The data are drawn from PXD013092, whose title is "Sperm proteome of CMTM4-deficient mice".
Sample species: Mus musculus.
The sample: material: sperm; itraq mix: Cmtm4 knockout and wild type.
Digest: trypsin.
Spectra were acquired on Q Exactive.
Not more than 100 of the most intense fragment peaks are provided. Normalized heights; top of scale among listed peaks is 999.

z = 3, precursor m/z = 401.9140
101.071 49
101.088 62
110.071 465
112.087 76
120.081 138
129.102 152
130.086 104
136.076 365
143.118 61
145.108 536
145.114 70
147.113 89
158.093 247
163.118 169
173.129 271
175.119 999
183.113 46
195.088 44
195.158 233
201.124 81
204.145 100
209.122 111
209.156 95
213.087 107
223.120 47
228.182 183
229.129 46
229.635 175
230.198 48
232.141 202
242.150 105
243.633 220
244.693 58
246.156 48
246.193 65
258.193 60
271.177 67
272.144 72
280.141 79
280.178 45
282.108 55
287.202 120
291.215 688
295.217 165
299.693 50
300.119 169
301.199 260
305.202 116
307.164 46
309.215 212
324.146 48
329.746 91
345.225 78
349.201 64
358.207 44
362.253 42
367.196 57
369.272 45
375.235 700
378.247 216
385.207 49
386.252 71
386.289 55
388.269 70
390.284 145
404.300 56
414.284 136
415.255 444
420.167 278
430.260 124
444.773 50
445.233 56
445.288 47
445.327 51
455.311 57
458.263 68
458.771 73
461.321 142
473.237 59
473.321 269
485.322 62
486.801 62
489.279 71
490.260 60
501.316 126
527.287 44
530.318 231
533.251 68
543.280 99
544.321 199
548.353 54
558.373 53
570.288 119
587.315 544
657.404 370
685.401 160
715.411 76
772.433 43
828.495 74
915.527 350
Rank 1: [iTRAQ4plex]-SLK[iTRAQ4plex]PDSIR
How sure: 99%
Competing matches: -
Formula: C47[13C]6H94N14[15N]2O15
Error: -2.1 ppm
Matched intensity: 34%
From protein: Aflatoxin B1 aldehyde reductase member 2 (Akr7a2, Q8CG76)
Protein positions: 121-128
Order not fixed by the main ion series: none
Ion assignments: 175.119 [y(1) +R], 375.235 [y(3) +SI], 490.260 [y(4) +D], 587.315 [y(5) +P], 430.260 [y(6)++ +K[iTRAQ4plex]], 486.801 [y(7)++ +L], 232.141 [b(1) +[iTRAQ4plex]-S], 345.225 [b(2) +L], 309.215 [b(3)++ +K[iTRAQ4plex]], 415.255 [b(5)++ +PD], 458.771 [b(6)++ +S], 158.093 [y(1)-NH3], 271.177 [y(2)-NH3], 358.207 [y(3)-NH3], 473.237 [y(4)-NH3], 570.288 [y(5)-NH3], 204.145 [a(1)], 282.108 [int(PDS-H2O)], 300.119 [int(PDS)], 112.087 [immonium R-NH3], 145.108 [tag ion]